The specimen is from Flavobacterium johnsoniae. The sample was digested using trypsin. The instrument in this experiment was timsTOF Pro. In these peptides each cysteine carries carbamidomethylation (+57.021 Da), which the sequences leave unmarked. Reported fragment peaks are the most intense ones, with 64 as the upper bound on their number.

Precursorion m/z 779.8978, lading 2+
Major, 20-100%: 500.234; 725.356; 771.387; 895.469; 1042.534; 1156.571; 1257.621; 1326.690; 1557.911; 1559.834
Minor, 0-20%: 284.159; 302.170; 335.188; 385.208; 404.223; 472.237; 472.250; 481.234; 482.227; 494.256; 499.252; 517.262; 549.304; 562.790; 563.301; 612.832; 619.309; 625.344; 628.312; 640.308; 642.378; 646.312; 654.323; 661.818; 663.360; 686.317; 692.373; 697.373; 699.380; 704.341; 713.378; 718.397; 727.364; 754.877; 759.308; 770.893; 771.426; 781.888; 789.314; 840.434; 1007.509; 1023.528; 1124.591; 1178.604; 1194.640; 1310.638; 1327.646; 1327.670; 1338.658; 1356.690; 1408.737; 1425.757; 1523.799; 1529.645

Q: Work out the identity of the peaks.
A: 654.323 = y6 | 725.356 = y7 | 895.469 = y9 | 1156.571 = y11 | 1257.621 = y12 | 1356.690 = y13 | 302.170 = b3 | 517.262 = b5 | 1042.534 = b10 | 1326.690 = b13 | 1425.757 = b14 | 713.378 = b14(2+) | 284.159 = b3-H2O | 385.208 = b4-H2O | 499.252 = b5-H2O | 500.234 = b5-NH3 | 646.312 = b6-H2O | 1124.591 = b11-NH3 | 562.790 = b11-NH3(2+) | 1194.640 = b12-H2O | 1408.737 = b14-NH3 | 770.893 = p-H2O(2+) | 771.387 = p-NH3(2+)

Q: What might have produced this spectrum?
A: TTVTNFGLAHVANVD
Match confidence: confident, 99%

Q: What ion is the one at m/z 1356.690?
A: m/z 1356.690 represents y13, namely the last 13 residues (VTNFGLAHVANVD), charge 1+.

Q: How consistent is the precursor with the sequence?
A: Expected m/z 779.8966; deviation +1.5 ppm.